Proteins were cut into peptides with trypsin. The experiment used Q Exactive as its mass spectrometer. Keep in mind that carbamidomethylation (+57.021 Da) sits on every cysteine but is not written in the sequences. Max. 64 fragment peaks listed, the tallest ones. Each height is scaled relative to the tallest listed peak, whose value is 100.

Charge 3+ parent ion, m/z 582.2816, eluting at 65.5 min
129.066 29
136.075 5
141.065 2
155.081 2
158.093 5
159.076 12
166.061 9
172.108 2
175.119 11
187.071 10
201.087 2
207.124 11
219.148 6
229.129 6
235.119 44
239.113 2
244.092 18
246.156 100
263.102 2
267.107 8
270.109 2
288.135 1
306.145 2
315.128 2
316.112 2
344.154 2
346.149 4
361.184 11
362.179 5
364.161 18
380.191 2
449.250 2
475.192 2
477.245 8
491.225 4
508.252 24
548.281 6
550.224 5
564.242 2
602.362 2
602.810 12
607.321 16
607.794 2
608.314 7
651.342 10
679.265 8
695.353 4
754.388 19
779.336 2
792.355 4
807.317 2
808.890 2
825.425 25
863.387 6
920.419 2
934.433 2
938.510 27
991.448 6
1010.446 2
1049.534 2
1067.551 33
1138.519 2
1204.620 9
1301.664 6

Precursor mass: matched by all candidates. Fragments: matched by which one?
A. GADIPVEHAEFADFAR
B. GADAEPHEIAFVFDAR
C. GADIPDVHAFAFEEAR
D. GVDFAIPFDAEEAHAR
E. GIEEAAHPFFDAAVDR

Answer: B
Ion matches (b and y): 6 for A, 20 for B, 5 for C, 2 for D and 1 for E.

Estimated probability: 0.99
Assigned peaks:
| m/z | ion |
|---|---|
| 246.16 | y2 |
| 235.12 | int. PH |
| 1067.55 | y9 |
| 129.07 | b2 |
| 938.51 | y8 |
| 825.43 | y7 |
| 508.25 | y4 |
| 754.39 | y6 |
| 244.09 | b3 |
| 364.16 | int. EPH |
| 607.32 | y5 |
| 159.08 | int. AD-28 |
| 602.81 | y10(2+) |
| 175.12 | y1 |
| 361.18 | y3 |
| 207.12 | int. PH-28 |
| 651.34 | y11(2+) |
| 187.07 | int. AD |
| 1204.62 | y10 |
| 267.11 | int. HE |
| 477.25 | int. PHEI |
| 991.45 | b10 |
| 548.28 | int. PHEIA |
| 1301.66 | y11 |
| 229.13 | y2-17 |
| 158.09 | y1-17 |
| 695.35 | int. PHEIAF |
| 346.15 | int. EPH-18 |
| 491.23 | y4-17 |
| 316.11 | int. DAE |
| 201.09 | int. AE |
| 239.11 | int. HE-28 |
| 380.19 | int. HEI |
| 1049.53 | y9-18 |
| 1138.52 | b11 |
| 344.15 | y3-17 |
| 808.89 | y14(2+) |
| 315.13 | b4 |
| 263.10 | int. FD |
| 920.42 | b9 |